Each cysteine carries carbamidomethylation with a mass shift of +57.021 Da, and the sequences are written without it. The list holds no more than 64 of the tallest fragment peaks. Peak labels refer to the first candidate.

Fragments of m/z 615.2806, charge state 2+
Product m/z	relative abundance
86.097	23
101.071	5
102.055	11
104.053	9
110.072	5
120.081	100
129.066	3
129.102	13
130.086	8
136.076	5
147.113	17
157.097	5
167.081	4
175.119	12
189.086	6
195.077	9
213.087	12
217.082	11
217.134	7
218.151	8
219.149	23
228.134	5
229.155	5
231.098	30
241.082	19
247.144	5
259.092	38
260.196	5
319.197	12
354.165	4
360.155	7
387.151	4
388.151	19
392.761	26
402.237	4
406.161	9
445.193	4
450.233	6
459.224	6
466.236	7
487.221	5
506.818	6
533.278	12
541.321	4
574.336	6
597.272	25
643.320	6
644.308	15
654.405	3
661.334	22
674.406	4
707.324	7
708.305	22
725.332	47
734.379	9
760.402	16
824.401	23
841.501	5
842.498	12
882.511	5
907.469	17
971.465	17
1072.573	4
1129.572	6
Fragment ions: y1+ 147.113, y2+ 218.151, y3+ 319.197, y4+ 466.236, y5+ 597.272, y6+ 725.332, y7+ 824.401, y8+ 971.465, b2+ 259.092, b3+ 406.161, y1-H2O+ 129.102, y1-NH3+ 130.086, y4-CH4SO+ 402.237, y5-CH4SO+ 533.278, y6-CH4SO+ 661.334, y6-H2O+ 707.324, y6-NH3+ 708.305, y6-H2O++ 354.165, y7-CH4SO+ 760.402, y8-CH4SO+ 907.469, b2-H2O+ 241.082, b3-H2O+ 388.151, b4-H2O+ 487.221, a1+ 102.055, a2+ 231.098, int. FV-CO 219.149, int. VQ 228.134, int. FV 247.144, imm Q 101.071, imm M 104.053, imm F 120.081
ID: EEFVQMM[Oxidation]TAK - medium; or EEFVQM[Oxidation]MTAK - very low
Same sequence; the site is what is uncertain.
Precursor neutral mass: 1228.547 Da

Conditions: Sample source (organism): Homo sapiens. The sample: material: lung tissue; clinical group: lung adenocarcinoma tumor; method: nanoLC-MS/MS, Q Exactive Plus, data-dependent, label-free. Spectra were acquired by HCD fragmentation.